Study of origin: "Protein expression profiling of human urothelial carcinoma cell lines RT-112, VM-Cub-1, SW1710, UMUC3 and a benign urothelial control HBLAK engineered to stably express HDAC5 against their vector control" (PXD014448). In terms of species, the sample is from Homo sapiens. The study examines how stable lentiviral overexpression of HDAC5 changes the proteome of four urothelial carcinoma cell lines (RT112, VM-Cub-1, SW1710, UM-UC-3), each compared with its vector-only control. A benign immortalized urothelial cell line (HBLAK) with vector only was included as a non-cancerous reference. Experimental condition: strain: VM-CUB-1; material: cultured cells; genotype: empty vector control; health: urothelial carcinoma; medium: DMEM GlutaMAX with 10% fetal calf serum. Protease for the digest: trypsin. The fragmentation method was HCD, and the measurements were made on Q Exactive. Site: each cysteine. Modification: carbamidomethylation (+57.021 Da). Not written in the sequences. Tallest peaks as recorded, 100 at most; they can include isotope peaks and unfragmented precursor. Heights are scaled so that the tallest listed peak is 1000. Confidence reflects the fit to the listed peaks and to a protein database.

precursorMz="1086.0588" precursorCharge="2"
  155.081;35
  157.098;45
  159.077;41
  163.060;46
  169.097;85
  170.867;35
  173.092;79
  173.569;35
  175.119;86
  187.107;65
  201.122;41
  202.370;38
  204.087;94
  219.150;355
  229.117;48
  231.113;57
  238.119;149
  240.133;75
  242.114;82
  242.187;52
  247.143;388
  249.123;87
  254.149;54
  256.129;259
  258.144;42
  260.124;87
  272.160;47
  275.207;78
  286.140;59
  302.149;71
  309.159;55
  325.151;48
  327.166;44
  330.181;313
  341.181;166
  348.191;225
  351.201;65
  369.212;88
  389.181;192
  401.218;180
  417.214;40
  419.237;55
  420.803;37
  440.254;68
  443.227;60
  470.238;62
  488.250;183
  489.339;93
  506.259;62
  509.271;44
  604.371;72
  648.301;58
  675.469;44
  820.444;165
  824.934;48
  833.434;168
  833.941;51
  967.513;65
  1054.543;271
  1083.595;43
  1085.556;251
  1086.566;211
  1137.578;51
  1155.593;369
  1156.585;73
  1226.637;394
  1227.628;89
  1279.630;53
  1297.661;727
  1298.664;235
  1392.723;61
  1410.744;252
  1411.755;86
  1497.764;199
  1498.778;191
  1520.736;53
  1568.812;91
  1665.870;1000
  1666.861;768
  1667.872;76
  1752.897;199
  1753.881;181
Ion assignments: {"275.207": "y2", "489.339": "y4", "604.371": "y5", "820.444": "y7", "967.513": "y8", "1054.543": "y9", "1155.593": "y10", "1226.637": "y11", "1297.661": "y12", "1410.744": "y13", "1497.764": "y14", "1568.812": "y15", "1665.870": "y16", "833.434": "y16²⁺", "1752.897": "y17", "247.143": "b2", "348.191": "b3", "506.259": "b5", "1137.578": "y10-H2O", "1392.723": "y13-H2O", "824.934": "y16-NH3²⁺", "330.181": "b3-H2O", "401.218": "b4-H2O", "488.250": "b5-H2O", "219.150": "a2", "155.081": "int(TA-H2O)", "159.077": "int(AS)", "169.097": "int(PA)", "173.092": "int(TA)", "201.122": "int(SI)", "231.113": "int(FT-H2O)", "238.119": "int(ASP-H2O)", "242.114": "int(TAS-H2O)", "242.187": "int(LK)", "249.123": "int(FT)", "254.149": "int(ASI-H2O)", "256.129": "int(ASP)", "260.124": "int(TAS)", "272.160": "int(ASI)", "327.166": "int(ASPA)", "369.212": "int(PASI)", "833.941": "y16²⁺ M+1", "1298.664": "y12 M+1", "1411.755": "y13 M+1", "1498.778": "y14 M+1", "1666.861": "y16 M+1", "1667.872": "y16 M+2"}
Candidates, best first:
- VFTASPASIAATSFSEDTLKK (high)
Cleavages seen: 16 of 20
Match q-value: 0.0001
Species: Homo sapiens
Neutral mass: 2170.103 Da
Residues whose order the peaks leave open: V1-F2, S15-E16, T18-L19